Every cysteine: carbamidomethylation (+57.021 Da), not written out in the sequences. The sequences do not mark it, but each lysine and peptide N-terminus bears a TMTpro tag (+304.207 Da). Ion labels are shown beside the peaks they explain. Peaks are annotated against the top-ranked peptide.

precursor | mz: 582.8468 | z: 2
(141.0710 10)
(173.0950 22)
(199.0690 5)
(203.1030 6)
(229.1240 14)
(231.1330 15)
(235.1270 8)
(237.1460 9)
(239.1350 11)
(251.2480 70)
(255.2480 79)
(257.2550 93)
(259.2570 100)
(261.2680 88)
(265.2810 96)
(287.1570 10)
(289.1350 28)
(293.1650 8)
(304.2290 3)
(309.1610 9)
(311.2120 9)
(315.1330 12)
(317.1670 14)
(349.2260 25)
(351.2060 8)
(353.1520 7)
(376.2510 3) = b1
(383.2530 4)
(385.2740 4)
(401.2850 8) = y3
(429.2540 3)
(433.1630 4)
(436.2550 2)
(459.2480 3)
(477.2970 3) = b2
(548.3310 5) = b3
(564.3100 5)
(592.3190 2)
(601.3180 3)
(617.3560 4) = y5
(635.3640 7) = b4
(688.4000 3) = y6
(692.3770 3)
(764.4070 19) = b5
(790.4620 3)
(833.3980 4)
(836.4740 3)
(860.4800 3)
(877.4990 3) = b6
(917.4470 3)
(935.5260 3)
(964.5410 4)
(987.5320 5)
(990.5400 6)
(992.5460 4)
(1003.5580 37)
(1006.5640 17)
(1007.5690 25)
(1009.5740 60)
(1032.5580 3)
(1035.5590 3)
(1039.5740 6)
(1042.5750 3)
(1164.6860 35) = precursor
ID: ATASELLR
Posterior probability: 90%
Precursor error: -3.8 ppm
Matched intensity: 8%
Source protein: Retinol dehydrogenase 14 (Rdh14, A0A8C2N5B7)
Location: 59-66
Protein's organism: Cricetulus griseus
Observed mass: 1163.679 Da
Order taken from the database: L7-R8

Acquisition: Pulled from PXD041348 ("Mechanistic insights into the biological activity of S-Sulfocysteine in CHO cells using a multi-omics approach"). The sample comes from Cricetulus griseus. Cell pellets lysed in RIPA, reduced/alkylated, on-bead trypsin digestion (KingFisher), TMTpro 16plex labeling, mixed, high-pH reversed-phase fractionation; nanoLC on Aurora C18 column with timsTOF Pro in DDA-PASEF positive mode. Digestion was done with trypsin. Measurements were performed with timsTOF Pro as the instrument.